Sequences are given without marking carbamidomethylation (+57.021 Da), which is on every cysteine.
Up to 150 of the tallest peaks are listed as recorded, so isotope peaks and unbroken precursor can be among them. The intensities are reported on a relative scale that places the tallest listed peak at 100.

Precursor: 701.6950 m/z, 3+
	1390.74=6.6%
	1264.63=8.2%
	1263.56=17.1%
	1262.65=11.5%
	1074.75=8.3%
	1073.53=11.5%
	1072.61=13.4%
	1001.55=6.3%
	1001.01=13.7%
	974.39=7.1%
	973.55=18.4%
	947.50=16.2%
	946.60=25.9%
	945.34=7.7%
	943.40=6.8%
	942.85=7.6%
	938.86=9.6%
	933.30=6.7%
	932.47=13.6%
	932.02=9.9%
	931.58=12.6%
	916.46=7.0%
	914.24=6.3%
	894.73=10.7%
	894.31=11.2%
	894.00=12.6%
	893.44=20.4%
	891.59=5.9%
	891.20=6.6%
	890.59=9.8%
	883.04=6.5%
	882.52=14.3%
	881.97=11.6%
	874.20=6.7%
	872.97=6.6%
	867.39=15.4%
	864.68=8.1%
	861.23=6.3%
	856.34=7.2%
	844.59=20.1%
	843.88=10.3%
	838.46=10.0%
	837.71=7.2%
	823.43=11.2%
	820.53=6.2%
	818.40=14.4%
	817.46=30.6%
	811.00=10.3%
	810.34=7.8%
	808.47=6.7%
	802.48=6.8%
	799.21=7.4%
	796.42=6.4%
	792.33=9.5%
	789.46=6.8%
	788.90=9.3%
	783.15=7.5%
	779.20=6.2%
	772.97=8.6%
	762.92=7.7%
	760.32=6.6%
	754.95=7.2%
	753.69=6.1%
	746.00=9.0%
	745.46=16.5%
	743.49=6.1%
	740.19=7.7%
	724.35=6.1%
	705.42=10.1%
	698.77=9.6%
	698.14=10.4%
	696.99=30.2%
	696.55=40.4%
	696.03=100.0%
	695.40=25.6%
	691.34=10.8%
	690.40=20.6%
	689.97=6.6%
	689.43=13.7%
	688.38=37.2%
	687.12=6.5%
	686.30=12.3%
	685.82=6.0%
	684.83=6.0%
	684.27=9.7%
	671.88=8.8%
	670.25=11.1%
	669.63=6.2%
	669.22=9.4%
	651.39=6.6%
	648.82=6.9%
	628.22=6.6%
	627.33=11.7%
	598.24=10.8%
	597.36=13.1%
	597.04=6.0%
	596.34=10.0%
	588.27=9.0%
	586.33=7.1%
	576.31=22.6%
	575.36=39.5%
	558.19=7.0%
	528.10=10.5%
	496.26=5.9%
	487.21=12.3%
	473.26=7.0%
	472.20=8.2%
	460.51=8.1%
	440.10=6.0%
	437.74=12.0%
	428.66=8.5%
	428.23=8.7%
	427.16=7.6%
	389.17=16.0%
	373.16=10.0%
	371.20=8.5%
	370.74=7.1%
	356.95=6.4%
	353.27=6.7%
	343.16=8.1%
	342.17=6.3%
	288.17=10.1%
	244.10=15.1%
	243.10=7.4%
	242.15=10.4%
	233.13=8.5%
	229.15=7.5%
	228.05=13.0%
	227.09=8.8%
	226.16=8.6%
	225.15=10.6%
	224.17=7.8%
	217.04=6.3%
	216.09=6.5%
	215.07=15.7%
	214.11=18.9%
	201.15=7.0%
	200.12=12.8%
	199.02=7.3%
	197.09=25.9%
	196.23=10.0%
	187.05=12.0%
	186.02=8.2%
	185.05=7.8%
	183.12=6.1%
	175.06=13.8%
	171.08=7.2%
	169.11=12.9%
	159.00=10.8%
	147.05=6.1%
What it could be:
  QLENEVKSTQEEIWTLR, 99%
Formula: C91H147N25O32
Calculated monoisotopic mass: 2102.0644 Da
Precursor mass error: -0.6 ppm
Share of listed intensity explained: 22%
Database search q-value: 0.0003
Organism: Homo sapiens
Measured neutral mass: 2102.063 Da
Assignments: 159.00 is immonium W, 175.06 is y1, 214.11 is a2, 224.17 is b2-18, 225.15 is b2-17, 242.15 is b2, 288.17 is y2, 343.16 is a3, 353.27 is b3-18, 371.20 is b3, 389.17 is y3, 575.36 is y4, 588.27 is y9(2+), 688.38 is y5, 689.43 is y5 13C, 745.46 is y12(2+), 817.46 is y6, 818.40 is y6 13C, 823.43 is b7-18, 867.39 is y14(2+), 931.58 is y15(2+), 946.60 is y7, 947.50 is y7 13C, 1262.65 is y10, 1390.74 is y11

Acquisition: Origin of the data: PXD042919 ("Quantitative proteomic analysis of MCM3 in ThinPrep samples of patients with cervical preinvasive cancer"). The sample comes from Homo sapiens. The digesting enzyme was trypsin. MS2 resolution: low (0.5 m/z tolerance).